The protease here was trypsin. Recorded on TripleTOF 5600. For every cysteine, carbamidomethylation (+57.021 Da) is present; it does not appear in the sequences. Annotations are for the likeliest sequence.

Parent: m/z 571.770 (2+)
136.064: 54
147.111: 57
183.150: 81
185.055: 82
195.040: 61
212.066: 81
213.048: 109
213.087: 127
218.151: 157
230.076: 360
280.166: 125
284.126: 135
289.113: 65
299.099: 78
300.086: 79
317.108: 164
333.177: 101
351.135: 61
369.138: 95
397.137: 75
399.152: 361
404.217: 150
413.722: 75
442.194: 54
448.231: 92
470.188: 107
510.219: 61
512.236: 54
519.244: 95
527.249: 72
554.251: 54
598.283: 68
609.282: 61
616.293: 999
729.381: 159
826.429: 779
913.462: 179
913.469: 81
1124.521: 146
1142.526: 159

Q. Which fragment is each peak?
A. y1 +K 147.111 | y2 +A 218.151 | y3 +D 333.177 | y4 +A 404.217 | y5 +D 519.244 | y6 +P 616.293 | y7 +L 729.381 | y8 +P 826.429 | y8(2+) 413.722 | y9 +S 913.462 | b2 +DN 230.076 | b3 +S 317.108 | b5 +PL 527.249 | y6-18 598.283 | y9-18(2+) 448.231 | b2-18 212.066 | b2-17 213.048 | b3-18 299.099 | b3-17 300.086 | b4-17 397.137 | b5-17 510.219 | a3 289.113 | precursor 1142.526 | internal PD 213.087 | internal PDA 284.126 | internal PDAD 399.152 | internal PDADA 470.188

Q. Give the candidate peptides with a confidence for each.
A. DNSPLPDADAK
Reliability: near certain

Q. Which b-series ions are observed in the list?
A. b2, b3 and b5.

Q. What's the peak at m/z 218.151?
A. The peak at m/z 218.151 belongs to y2, i.e. the last 2 residues (AK), charge 1+.